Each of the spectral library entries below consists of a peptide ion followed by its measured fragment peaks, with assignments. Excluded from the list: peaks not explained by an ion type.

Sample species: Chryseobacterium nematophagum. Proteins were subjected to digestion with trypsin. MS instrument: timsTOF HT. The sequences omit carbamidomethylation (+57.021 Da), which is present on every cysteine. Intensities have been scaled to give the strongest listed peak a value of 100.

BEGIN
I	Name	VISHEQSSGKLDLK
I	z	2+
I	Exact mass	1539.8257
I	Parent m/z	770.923
         m/z    intensité  attribution
     488.306            1           y4
     566.294            2           b5
     694.356            1           b6
     697.869            2       b13^2+
     721.385            1       y13^2+
     760.454            1           y7
     847.488            1           y8
     975.544            2           y9
    1104.587            2          y10
    1241.650            4          y11
    1281.646            4          b12
    1310.660            2      y12-H2O
    1328.683           16          y12
    1366.737            1          a13
    1394.734            3          b13
    1540.837          100    precursor
END
Estimated probability: 99%

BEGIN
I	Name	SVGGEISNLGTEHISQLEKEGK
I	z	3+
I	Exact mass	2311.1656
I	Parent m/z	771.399
         m/z    intensité  attribution
     402.198            1           a5
     412.185            3       b5-H2O
     430.191            3           b5
     461.270            2           y4
     703.403            2           y6
     841.935            3       y15^2+
     918.490            5           y8
    1031.580            1           y9
    1168.644            2          y10
    1398.732            1          y12
    1437.734            2      y13-H2O
    1455.750           13          y13
    1568.836            6          y14
    1751.876            4      y16-H2O
    1752.903            1      y16-NH3
    1769.908           31          y16
    1882.989           18          y17
    1994.026            2      y18-H2O
    2012.032            4          y18
    2051.027            3      y19-H2O
    2069.058           14          y19
    2108.057           11      y20-H2O
    2126.077          100          y20
    2225.150            2          y21
    2312.175           12    precursor
END
Estimated probability: 99%